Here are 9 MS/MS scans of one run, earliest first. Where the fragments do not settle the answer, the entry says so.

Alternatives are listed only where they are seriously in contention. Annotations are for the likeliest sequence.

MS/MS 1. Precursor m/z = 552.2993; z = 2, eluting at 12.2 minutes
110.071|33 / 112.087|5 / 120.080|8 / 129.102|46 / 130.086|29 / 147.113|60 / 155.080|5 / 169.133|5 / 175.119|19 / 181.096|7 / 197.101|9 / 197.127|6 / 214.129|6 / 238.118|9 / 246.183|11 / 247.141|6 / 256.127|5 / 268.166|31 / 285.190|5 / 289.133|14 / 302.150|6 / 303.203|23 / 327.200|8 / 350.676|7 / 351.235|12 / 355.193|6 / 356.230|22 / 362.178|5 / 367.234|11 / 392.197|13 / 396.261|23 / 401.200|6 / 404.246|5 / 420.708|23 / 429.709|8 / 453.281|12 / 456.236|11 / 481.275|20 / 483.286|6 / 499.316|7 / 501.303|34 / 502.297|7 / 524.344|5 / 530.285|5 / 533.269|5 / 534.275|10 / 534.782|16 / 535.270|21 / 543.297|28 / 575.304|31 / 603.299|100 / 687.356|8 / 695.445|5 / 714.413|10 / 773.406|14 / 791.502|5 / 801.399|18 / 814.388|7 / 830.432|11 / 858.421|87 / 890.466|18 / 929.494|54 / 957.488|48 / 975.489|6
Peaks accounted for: imm. R-NH3 (112.09) | imm. F (120.08) | y1-H2O (129.10) | y1-NH3 (130.09) | y1 (147.11) | b2-NH3 (197.10) | b2 (214.13) | internal-PTG-H2O (238.12) | y2 (246.18) | internal-PTG (256.13) | y3-H2O (285.19) | b7++ (302.15) | y3 (303.20) | b8++ (350.68) | b9-H2O++ (392.20) | b9++ (401.20) | y4 (404.25) | b10-H2O++ (420.71) | b10++ (429.71) | b6 (456.24) | y5-H2O (483.29) | y5 (501.30) | precursor-H2O++ (543.30) | a7 (575.30) | b7 (603.30) | a9 (773.41) | b9 (801.40) | b10 (858.42) | y10 (890.47) | a11 (929.49) | b11 (957.49)
Best hit: GRGGAGFPTGVK
Conf.: 90%
Next best: none in contention

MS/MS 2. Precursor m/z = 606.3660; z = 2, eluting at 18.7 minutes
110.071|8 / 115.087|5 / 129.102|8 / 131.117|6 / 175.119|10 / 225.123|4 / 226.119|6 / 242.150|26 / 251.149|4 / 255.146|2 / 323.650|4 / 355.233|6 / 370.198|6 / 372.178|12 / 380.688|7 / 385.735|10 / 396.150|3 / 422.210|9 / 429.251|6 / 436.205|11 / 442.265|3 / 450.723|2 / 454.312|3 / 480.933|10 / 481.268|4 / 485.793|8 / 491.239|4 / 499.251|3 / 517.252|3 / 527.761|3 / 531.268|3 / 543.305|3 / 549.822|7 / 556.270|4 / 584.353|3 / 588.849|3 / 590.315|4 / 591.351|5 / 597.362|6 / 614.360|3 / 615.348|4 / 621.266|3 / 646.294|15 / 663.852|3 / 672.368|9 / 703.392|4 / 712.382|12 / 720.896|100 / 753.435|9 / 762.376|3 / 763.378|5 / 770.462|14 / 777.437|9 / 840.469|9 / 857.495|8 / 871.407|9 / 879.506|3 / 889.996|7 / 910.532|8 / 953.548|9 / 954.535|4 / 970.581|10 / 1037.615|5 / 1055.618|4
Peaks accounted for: y1 (175.12) | b2-NH3 (225.12) | b2 (242.15) | b3 (355.23) | y7++ (385.74) | y8++ (429.25) | b4 (442.27) | y9++ (485.79) | y5-NH3 (543.31) | y10++ (549.82) | precursor-H2O++ (597.36) | y7-NH3 (753.44) | y7 (770.46) | y8-NH3 (840.47) | y8 (857.50) | y9-NH3 (953.55) | y9 (970.58) | b10 (1037.62)
Best hit: LQLSPIAGTRR
Conf.: 99%
Next best: none in contention
Looks chimeric with: HLHEEPQIPNYRPHYKLPR (4+, m/z 606.82): b2 (251.15) | b4 (517.25) | b5 (646.29) | b7 (871.41) | y7 (910.53)

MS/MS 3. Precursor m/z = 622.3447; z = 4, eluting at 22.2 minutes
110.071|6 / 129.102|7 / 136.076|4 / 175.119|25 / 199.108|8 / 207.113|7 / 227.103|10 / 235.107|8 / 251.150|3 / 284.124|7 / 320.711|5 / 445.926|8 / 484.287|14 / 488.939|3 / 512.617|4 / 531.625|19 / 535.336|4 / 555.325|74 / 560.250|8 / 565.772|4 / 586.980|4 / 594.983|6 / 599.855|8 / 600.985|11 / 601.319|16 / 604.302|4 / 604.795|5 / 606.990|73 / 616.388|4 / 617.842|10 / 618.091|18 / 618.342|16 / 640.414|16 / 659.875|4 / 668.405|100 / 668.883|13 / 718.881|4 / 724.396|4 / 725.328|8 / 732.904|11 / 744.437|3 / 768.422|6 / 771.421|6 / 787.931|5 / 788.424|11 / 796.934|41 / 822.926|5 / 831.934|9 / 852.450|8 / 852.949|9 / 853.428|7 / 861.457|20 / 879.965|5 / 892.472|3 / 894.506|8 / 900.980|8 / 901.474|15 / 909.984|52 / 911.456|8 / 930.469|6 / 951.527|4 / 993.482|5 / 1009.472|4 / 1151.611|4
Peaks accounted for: imm. H (110.07) | y1 (175.12) | internal-PE-CO (199.11) | internal-PE (227.10) | internal-PEG (284.12) | y10+++ (445.93) | b4 (484.29) | y11+++ (488.94) | y12+++ (512.62) | y13+++ (531.63) | y8++ (535.34) | b5 (555.33) | y9++ (599.86) | y15+++ (606.99) | precursor-H2O++++ (617.84) | precursor-NH3++++ (618.09) | precursor-NH3++++ M+1 (618.34) | a6 (640.41) | y10-NH3++ (659.88) | b6 (668.41) | y11-NH3++ (724.40) | y11++ (732.90) | y12++ (768.42) | b20+++ (771.42) | y13-H2O++ (787.93) | y13-NH3++ (788.42) | y13++ (796.93) | y14-H2O++ (852.45) | y14-NH3++ (852.95) | y14++ (861.46) | b8 (894.51) | y15-H2O++ (900.98) | y15-NH3++ (901.47) | y15++ (909.98) | b9 (951.53) | b11 (1151.61)
Best hit: VRIDAIPEGAEHEQIREIVRR
Conf.: 99%
Next best: none in contention

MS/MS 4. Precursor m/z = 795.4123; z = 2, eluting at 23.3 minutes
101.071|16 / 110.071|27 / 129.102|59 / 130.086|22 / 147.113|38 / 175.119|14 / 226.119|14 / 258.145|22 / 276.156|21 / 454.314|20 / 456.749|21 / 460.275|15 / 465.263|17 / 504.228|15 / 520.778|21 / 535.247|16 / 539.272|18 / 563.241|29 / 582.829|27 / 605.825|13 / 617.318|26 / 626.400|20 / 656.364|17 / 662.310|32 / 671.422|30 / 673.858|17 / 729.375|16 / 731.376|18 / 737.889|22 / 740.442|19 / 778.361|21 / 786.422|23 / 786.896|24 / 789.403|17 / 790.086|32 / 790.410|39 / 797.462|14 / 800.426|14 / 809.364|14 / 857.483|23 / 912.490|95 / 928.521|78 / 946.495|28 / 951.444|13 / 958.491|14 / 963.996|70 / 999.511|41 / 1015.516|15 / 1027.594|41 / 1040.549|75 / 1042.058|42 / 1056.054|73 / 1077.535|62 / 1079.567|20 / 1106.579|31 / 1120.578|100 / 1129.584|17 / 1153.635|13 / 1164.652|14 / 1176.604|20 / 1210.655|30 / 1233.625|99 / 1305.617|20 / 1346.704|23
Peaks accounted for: imm. H (110.07) | y1-H2O (129.10) | y1-NH3 (130.09) | y1 (147.11) | a4 (535.25) | b4 (563.24) | y11++ (582.83) | y12++ (656.36) | b5 (662.31) | y6 (671.42) | precursor-H2O++ (786.42) | precursor-NH3++ (786.90) | y8 (857.48) | y9 (928.52) | y10 (1027.59) | y11 (1164.65)
Best hit: MFFHVAADGTPIRK
Conf.: 90%
Next best: none in contention
Looks chimeric with: VRVVTANGDQLGVMNTRDALEK (3+, m/z 796.09): y2 (276.16) | b4 (454.31) | y4 (460.28) | b6 (626.40) | b7 (740.44) | b8 (797.46) | b9 (912.49) | y8 (946.50) | b10 (1040.55) | y9 (1077.54) | b11 (1153.64) | y10 (1176.60) | b12 (1210.66) | y11 (1233.63) | y12 (1346.70)

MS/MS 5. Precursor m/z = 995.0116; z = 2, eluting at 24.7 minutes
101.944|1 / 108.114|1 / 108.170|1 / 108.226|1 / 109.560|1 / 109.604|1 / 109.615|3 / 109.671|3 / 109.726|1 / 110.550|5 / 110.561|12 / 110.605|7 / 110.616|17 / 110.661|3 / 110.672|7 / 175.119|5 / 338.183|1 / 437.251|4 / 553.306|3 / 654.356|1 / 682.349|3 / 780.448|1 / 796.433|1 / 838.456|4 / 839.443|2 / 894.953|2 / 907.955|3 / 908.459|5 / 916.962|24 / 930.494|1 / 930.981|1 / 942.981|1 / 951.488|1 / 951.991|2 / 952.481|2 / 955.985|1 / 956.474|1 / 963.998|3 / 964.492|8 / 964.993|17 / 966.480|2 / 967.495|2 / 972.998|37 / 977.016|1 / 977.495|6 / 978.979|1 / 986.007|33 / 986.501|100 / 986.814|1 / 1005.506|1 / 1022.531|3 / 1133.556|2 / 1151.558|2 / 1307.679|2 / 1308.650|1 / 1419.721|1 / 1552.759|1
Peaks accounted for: y1 (175.12) | y2 (338.18) | y3 (437.25) | b5 (553.31) | a6 (654.36) | b6 (682.35) | b7 (838.46) | b15++ (907.96) | b15++ M+1 (908.46) | y15-H2O++ (930.49) | y15-NH3++ (930.98) | b8 (967.50) | precursor-H2O++ (986.01) | precursor-NH3++ (986.50) | y8-NH3 (1005.51) | y8 (1022.53) | y9-H2O (1133.56) | y9 (1151.56) | y10 (1307.68) | b13 (1552.76)
Best hit: (pyro)-QTAIRERENQLTEVYR
Conf.: 90%
Next best: none in contention

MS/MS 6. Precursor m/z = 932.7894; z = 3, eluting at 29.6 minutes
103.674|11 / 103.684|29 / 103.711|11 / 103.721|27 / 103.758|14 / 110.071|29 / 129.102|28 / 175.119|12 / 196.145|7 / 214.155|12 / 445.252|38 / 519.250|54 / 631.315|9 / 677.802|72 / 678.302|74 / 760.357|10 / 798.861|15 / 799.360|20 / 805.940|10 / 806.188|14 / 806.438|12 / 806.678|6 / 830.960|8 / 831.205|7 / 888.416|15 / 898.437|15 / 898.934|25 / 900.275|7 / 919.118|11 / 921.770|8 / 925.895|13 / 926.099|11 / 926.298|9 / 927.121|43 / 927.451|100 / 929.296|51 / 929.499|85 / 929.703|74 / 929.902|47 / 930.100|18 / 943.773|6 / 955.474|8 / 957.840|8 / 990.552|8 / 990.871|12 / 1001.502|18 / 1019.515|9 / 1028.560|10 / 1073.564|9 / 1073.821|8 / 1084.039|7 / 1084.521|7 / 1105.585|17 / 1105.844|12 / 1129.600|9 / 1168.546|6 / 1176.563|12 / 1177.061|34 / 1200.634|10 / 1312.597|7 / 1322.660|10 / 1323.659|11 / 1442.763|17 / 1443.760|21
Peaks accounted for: y1 (175.12) | y5 (445.25) | b8++ (519.25) | y7 (631.32) | b11++ (677.80) | b11++ M+1 (678.30) | y8 (760.36) | b13++ (798.86) | b13++ M+1 (799.36) | y9 (888.42) | b15++ (898.44) | b15++ M+1 (898.93) | precursor-NH3+++ (927.12) | precursor-NH3+++ M+1 (927.45) | y10 (1001.50) | y11 (1129.60) | b20++ (1176.56) | y12 (1200.63) | y14 (1442.76) | y14 M+1 (1443.76)
Best hit: RFRYANNDMADLEAKLQEADAAGAR
Conf.: 90%
Next best: none in contention

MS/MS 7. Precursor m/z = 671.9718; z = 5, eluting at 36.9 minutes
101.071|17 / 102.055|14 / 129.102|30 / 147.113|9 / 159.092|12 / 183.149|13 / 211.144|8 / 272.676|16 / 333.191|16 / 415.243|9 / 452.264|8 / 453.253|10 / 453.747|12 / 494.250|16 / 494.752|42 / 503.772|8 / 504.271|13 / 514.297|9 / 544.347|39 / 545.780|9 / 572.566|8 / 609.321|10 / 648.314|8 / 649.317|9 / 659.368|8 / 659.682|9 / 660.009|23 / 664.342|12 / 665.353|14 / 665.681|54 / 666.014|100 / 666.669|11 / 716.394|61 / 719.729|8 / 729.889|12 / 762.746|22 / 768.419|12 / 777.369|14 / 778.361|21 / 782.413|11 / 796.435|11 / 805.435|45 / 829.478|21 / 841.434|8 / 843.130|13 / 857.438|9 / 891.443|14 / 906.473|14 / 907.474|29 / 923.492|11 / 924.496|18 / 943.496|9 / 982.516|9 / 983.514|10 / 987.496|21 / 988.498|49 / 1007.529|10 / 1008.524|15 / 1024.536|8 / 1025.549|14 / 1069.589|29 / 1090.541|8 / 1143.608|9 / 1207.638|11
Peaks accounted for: imm. Q (101.07) | imm. E (102.06) | y1-H2O (129.10) | y1 (147.11) | y5++ (272.68) | y8++ (415.24) | b5 (514.30) | y5 (544.35) | y6 (659.37) | y7 (716.39) | b19+++ (719.73) | b20+++ (762.75) | b21+++ (805.44) | y8 (829.48) | b22+++ (843.13) | b10 (1069.59) | b20++ (1143.61) | b21++ (1207.64)
Best hit: KTGNILVEVDPKYFRPAEVEQLLGDPTKAK
Conf.: 90%
Next best: none in contention
Looks chimeric with: QALRPDLETPIEWEWK (3+, m/z 671.02): y2 (333.19) | y4 (648.31) | b8 (923.49) | y7 (987.50) | b9 (1024.54)

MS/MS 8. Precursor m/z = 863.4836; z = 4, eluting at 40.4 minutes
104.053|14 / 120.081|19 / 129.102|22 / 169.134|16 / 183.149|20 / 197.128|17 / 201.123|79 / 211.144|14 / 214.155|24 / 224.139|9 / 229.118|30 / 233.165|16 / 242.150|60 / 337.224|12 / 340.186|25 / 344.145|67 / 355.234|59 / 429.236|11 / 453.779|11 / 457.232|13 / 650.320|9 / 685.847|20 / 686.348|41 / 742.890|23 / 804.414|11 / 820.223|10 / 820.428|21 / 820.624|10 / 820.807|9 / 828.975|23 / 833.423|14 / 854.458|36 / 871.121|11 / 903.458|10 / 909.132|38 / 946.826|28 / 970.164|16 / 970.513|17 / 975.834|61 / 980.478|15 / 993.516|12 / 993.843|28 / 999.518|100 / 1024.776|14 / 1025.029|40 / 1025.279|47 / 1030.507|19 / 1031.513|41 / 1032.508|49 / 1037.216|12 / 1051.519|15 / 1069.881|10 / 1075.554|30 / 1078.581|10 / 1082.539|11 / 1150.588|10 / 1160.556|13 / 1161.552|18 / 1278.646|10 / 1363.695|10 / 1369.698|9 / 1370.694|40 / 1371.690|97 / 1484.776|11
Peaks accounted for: b2 (201.12) | b12++ (650.32) | y14++ (828.98)
Best hit: SLTHLHHALDACVLGLIPYIIPAHHNGLLRR
Conf.: 60%
Next best: none in contention

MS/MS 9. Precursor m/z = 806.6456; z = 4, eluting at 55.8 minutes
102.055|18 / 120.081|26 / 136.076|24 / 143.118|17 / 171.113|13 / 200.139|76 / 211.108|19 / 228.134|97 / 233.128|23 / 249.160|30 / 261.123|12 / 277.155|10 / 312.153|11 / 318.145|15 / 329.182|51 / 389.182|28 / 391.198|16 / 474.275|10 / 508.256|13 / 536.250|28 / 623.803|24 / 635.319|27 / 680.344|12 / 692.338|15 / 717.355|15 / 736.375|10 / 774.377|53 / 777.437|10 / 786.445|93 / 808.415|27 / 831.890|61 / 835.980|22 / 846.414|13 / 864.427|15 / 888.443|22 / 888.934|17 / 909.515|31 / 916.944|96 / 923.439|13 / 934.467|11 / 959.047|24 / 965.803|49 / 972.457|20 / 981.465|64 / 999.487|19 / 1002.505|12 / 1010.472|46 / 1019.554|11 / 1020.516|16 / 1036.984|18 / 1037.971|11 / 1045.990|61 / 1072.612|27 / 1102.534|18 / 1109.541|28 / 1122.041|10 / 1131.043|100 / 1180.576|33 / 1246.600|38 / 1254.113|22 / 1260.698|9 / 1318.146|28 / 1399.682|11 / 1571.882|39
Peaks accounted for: imm. E (102.06) | imm. F (120.08) | imm. Y (136.08) | internal-GL-CO (143.12) | internal-GL (171.11) | a2 (200.14) | b2-NH3 (211.11) | b2 (228.13) | internal-PY-CO (233.13) | internal-PY (261.12) | b3-NH3 (312.15) | internal-PYG (318.15) | b3 (329.18) | internal-PYGA (389.18) | internal-PYGAF (536.25) | y10++ (623.80) | internal-PYGAFV (635.32) | y11++ (680.34) | b7 (717.36) | y13++ (774.38) | y6 (808.42) | y14++ (831.89) | b8-H2O (846.41) | b8 (864.43) | y15++ (888.44) | y16++ (916.94) | y7 (923.44) | y26+++ (965.80) | y17-H2O++ (972.46) | y17++ (981.47) | y27+++ (999.49) | b10-H2O (1002.51) | y8 (1010.47) | b10 (1020.52) | y18-H2O++ (1036.98) | y18++ (1045.99) | y19++ (1102.53) | y9 (1109.54) | y20-H2O++ (1122.04) | y20++ (1131.04) | y21++ (1180.58) | y10 (1246.60) | y22++ (1254.11) | y24++ (1318.15) | y25++ (1399.68)
Best hit: NLTPYGAFVGLEEGIDGMIHVSDMSWTRK
Conf.: 99%
Next best: none in contention
Looks chimeric with: IYGGLVFVPLTGALMGEINKLSK (3+, m/z 807.46): b2 (277.16) | b4 (391.20) | y9 (1019.55) | y12 (1260.70) | y15 (1571.88)

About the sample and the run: Sample source (organism): Akkermansia muciniphila ATCC BAA-835. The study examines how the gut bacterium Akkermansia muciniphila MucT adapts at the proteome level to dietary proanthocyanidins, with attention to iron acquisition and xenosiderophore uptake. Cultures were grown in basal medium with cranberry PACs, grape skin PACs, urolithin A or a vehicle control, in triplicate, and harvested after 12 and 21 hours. Conditions of this sample: strain: MucT (ATCC BAA-835); material: cells; medium: basal medium; treatment: vehicle control; time: 21 h. Proteolysis: trypsin. Instrument: Orbitrap Exploris 480, HCD.